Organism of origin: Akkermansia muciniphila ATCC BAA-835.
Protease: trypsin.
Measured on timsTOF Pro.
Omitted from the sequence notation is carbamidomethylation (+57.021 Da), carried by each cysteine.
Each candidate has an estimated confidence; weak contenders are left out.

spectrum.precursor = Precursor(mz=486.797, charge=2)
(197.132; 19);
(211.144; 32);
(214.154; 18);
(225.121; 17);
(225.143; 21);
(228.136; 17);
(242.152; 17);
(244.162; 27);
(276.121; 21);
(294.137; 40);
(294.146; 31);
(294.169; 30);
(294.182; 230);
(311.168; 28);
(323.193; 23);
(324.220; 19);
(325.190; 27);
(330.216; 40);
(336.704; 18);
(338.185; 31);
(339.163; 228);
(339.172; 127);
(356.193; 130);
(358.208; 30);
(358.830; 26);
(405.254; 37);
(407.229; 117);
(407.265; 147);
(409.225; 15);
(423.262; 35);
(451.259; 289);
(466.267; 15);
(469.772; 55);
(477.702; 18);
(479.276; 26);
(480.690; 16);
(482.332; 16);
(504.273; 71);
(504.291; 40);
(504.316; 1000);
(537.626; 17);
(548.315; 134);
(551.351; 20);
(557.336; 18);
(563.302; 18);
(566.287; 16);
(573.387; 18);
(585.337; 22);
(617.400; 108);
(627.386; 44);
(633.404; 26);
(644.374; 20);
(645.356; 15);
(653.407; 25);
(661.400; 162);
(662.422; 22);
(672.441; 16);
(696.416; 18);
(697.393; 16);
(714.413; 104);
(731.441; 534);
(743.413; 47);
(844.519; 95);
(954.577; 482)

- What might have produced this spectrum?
  QLNLPLFK [99%]

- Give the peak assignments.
  504.316 y4; 731.441 y6; 451.259 b4-H2O; 294.182 y2; 339.163 b3-NH3; 661.400 b6-H2O; 407.265 y3; 548.315 b5-H2O; 356.193 b3; 617.400 y5; 714.413 y6-NH3; 844.519 y7; 211.144 internal LP; 338.185 b3-H2O; 214.154 a2; 225.121 b2-NH3; 242.152 b2

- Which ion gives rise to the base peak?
  m/z 504.316, ion y4, the last 4 residues (PLFK), charge 1+.

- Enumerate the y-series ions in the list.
  y2, y3, y4, y5, y6 and y7.